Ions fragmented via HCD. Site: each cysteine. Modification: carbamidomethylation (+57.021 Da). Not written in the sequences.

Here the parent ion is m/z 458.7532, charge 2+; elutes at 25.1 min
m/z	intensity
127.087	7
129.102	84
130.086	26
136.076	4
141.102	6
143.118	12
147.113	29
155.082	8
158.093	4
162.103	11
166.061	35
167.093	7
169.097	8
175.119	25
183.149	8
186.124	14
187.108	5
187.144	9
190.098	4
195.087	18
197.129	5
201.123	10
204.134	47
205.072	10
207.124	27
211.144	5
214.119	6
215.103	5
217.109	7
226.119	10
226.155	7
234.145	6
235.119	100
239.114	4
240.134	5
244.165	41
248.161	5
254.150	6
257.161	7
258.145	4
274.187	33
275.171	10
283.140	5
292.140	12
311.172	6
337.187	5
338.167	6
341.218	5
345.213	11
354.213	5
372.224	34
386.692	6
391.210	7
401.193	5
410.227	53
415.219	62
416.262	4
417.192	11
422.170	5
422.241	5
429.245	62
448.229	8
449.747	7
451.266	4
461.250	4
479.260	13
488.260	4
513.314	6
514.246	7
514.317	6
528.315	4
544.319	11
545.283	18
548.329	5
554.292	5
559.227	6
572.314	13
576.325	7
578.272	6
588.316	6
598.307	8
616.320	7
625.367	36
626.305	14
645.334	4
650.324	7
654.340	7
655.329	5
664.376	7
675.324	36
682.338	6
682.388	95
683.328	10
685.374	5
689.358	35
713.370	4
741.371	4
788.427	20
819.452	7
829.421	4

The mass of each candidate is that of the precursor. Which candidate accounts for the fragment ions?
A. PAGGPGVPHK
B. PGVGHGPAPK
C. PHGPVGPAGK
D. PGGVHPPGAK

C. The matched b and y ions number 6 for A, 8 for B, 15 for C and 9 for D.

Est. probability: 99%
Ion assignments: b2 = 235.119; y8 = 682.388; y1-H2O = 129.102; y5 = 429.245; y9^2 = 410.227; y2 = 204.134; y7 = 625.367; y4 = 372.224; y1 = 147.113; a2 = 207.124; y1-NH3 = 130.086; b6 = 545.283; int(HG) = 195.087; y2-H2O = 186.124; int(PVGPAG) = 479.260; b3 = 292.140; y3 = 275.171; int(GPA) = 226.119; int(PA) = 169.097; int(GP) = 155.082; int(HGPV) = 391.210; y9 = 819.452; b2-H2O = 217.109; int(HG-CO) = 167.093; prec-H2O^2 = 449.747; int(GP-CO) = 127.087; y3-H2O = 257.161; int(PA-CO) = 141.102; int(GPVG) = 311.172; int(GPV) = 254.150; int(PVGPA) = 422.241; y2-NH3 = 187.108; int(PV) = 197.129; a8 = 685.374; y4-H2O = 354.213; int(GPAG) = 283.140; y6 = 528.315; b5 = 488.260; y3-NH3 = 258.145; b8 = 713.370